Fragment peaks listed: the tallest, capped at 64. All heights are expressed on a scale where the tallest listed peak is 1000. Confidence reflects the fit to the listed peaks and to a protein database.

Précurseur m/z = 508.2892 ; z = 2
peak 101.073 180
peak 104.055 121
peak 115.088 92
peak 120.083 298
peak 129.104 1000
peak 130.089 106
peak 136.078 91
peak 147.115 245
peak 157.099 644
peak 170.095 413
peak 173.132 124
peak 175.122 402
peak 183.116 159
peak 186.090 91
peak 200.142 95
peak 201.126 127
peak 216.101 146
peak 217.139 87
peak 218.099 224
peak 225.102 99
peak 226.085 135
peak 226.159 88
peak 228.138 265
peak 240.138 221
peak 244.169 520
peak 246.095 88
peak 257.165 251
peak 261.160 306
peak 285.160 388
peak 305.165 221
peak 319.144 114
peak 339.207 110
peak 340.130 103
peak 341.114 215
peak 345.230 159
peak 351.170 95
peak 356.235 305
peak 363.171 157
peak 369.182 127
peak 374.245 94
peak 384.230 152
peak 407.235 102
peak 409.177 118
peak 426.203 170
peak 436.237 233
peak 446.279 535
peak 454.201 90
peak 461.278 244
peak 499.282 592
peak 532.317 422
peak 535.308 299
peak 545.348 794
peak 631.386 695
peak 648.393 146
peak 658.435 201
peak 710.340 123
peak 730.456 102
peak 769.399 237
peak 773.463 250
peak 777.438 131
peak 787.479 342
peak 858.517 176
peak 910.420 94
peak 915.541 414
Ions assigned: 175.12 is y1+, 345.23 is y3+, 446.28 is y4+, 545.35 is y5+, 658.44 is y6+, 773.46 is y7+, 225.10 is b2-H2O+, 226.09 is b2-NH3+, 340.13 is b3-H2O+, 341.11 is b3-NH3+, 454.20 is b4-NH3+, 101.07 is a1+, 499.28 is p-H2O++
Proposed sequence: QNDIVTGLR
Confidence: very strong
Modifications: none; Formula: C42H74N14O15; Calculated mass: 1014.5458 Da; Error: +17.7 ppm; Intensity explained: 24%; Cleavages seen: 6 of 8; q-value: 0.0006; Order not shown by the fragments: Q1-N2, G7-L8

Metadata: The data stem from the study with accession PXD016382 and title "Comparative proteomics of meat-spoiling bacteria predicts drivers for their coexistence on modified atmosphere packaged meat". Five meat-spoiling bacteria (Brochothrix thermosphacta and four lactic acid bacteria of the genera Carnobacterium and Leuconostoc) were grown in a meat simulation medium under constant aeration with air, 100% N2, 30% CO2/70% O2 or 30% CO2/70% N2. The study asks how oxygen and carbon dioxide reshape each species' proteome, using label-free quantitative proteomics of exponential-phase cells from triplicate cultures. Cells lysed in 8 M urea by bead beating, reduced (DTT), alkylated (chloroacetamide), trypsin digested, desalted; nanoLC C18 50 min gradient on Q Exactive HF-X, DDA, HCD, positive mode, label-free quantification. Sample details: material: bacterial cells; medium: meat simulation medium; time: exponential growth phase. Digestion was done with trypsin. Data were collected with HCD fragmentation on Q Exactive HF-X.